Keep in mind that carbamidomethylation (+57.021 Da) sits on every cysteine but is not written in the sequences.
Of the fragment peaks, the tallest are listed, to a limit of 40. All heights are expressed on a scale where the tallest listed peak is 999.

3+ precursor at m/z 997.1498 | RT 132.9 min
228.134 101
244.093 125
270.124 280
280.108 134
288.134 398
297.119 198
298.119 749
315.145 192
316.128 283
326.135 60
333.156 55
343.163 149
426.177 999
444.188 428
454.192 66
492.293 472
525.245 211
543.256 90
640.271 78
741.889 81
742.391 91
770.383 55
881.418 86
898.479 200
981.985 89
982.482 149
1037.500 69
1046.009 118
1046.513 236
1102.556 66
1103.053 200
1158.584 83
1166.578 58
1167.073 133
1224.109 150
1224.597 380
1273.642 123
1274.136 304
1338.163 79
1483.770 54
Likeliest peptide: EWQVDQLQTTYDAIREDKYDAFVR
Conf.: high, 90%
Close rivals: none close
Modifications: none
Molecular formula: C133H197N35O44
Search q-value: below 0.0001
Protein match: Large ribosomal subunit protein uL3m (LtaPh_2900300, A0A640KS05)
Position in protein: 76-99
Taxon: Leishmania tarentolae
Measured neutral mass: 2988.428 Da
Order not fixed by the main ion series: E1-W2, T9-D12, A13-D17, Y19-D20, A21-R24
Peak labels: 492.293 = y4, 770.383 = y6, 898.479 = y7, 741.889 = y12++, 981.985 = y16++, 1046.009 = y17++, 1102.556 = y18++, 1166.578 = y19++, 1224.109 = y20++, 1273.642 = y21++, 316.128 = b2, 444.188 = b3, 543.256 = b4, 1037.500 = y17-NH3++, 298.119 = b2-H2O, 426.177 = b3-H2O, 525.245 = b4-H2O, 640.271 = b5-H2O, 881.418 = b7-H2O, 288.134 = a2, 228.134 = internal QV, 244.093 = internal DQ, 315.145 = internal WQ, 343.163 = internal QVD, 742.391 = y12++ 13C, 982.482 = y16++ 13C, 1046.513 = y17++ 13C, 1167.073 = y19++ 13C, 1274.136 = y21++ 13C

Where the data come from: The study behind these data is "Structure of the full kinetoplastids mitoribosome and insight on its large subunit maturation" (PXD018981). Species listed for the study: Leishmania tarentolae and Trypanosoma cruzi cruzi. Peptides were generated by digestion with trypsin. MS used: Q Exactive.